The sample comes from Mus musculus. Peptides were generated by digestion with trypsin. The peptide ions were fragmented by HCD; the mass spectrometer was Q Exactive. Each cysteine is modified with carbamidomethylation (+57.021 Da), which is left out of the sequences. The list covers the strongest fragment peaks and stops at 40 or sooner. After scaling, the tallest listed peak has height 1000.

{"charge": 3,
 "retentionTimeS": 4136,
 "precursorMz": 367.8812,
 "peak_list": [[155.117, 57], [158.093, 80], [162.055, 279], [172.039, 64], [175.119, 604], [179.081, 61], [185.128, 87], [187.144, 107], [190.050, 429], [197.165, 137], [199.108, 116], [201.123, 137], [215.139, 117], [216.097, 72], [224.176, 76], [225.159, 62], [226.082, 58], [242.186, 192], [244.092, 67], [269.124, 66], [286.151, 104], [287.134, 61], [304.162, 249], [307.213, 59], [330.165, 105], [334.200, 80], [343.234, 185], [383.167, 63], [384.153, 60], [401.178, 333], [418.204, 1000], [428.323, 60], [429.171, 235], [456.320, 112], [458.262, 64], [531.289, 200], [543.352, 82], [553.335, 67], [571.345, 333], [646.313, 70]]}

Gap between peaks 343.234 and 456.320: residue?
Between the peaks lies a gap of 113.086, matching leucine or isoleucine (L/I), for which the residue mass is 113.084.

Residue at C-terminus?
Arginine, written R.

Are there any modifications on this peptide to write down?
None to report.

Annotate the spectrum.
{"175.119": "y1 +R", "304.162": "y2 +E", "418.204": "y3 +N", "531.289": "y4 +I", "646.313": "y5 +D", "242.186": "b2 +KL", "343.234": "b3 +T", "456.320": "b4 +L", "571.345": "b5 +D", "158.093": "y1-NH3", "286.151": "y2-H2O", "287.134": "y2-NH3", "401.178": "y3-NH3", "224.176": "b2-H2O", "225.159": "b2-NH3", "553.335": "b5-H2O", "428.323": "a4", "543.352": "a5", "187.144": "internal LT-CO", "215.139": "internal LT", "216.097": "internal NE-CO", "226.082": "internal NE-H2O", "244.092": "internal NE", "330.165": "internal TLD"}

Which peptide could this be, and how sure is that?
{"KLTLDINER": "confident, 99%"}

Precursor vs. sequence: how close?
The m/z should be 367.8803 in theory, so the error is +2.5 ppm.

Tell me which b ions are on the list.
b2, b3, b4 and b5.

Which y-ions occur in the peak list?
y1, y2, y3, y4 and y5.